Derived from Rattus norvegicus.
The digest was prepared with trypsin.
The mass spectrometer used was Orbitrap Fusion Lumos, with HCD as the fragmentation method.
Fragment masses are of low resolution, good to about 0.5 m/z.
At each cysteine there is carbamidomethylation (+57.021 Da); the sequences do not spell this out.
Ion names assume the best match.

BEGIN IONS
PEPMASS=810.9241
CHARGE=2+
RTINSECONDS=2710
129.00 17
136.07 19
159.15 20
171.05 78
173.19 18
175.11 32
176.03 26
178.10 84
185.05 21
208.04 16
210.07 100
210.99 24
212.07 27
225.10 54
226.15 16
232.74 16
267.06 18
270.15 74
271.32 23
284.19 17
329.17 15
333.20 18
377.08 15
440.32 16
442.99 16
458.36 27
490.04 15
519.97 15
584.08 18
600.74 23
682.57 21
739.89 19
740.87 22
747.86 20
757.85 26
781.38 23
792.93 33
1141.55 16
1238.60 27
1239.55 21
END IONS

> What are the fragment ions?
171.05: b(2)
270.15: b(3)
175.11: y(1)
1238.60: y(11)
781.38: y(6)
1239.55: y(11) 13C
1141.55: y(10)

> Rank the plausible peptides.
VAVLPSSADVSCLFR
Confidence: 99%
Could also be: none close